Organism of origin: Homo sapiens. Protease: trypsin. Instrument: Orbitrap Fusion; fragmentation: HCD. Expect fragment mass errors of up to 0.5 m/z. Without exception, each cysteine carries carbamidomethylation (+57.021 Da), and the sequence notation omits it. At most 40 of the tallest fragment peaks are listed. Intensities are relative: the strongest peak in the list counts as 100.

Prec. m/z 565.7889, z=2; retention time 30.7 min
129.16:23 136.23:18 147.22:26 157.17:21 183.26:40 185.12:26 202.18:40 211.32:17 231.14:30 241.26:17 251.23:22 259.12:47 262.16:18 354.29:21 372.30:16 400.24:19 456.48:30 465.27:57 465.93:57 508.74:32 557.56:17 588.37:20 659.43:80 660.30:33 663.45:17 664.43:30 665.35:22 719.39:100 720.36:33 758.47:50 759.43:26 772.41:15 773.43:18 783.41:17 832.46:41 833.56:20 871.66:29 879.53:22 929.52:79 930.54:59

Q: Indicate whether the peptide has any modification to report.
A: No.

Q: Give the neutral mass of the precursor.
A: The calculation (m/z − 1.00728) × 2 returns 1129.563 Da.

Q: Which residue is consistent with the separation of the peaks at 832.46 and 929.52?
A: The residue matching the gap of 97.06 is proline (P), residue mass 97.05.

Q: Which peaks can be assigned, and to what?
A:
y1-H2O+: 129.16
y1+: 147.22
b2-NH3+: 185.12
b2+: 202.18
y2+: 262.16
y8++: 465.27
y6+: 719.39
y6+ iso1: 720.36
y7+: 832.46
y7+ iso1: 833.56
y8+: 929.52
y8+ iso1: 930.54

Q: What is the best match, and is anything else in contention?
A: SNPLTQDLDK
Assignment confidence: 0.99
Alternative assignments: none

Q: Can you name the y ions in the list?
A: y1, y2, y6, y7 and y8.

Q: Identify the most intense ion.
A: The signal at m/z 719.39 corresponds to y6+, namely the last 6 residues (TQDLDK), charge 1+.

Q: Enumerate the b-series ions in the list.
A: b2.